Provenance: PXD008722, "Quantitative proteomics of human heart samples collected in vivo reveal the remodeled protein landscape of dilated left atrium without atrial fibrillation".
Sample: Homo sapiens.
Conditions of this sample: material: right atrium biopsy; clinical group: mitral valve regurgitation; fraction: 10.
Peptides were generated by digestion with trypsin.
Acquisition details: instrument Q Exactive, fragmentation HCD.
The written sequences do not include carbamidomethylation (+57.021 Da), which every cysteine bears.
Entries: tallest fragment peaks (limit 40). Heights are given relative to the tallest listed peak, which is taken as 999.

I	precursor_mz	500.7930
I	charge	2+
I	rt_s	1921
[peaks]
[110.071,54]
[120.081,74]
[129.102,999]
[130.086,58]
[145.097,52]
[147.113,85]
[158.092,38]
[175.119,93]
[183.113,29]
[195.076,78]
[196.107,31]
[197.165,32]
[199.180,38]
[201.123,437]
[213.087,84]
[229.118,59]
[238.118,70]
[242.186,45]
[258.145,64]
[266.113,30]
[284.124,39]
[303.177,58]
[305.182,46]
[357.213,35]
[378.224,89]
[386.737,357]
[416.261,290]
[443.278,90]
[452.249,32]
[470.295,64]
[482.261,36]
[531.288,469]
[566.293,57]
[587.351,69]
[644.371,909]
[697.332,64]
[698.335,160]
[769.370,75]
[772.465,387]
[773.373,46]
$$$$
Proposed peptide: KLDLEGIGR (prob. 0.35) / KLVEDALGR (prob. 0.25) / something unlisted (prob. 0.40)
Different peptides fit this precursor.
Fragment matches, taking the likeliest candidate: 175.119 y1; 531.288 y5; 644.371 y6; 242.186 b2; 357.213 b3; 470.295 b4; 158.092 y1-17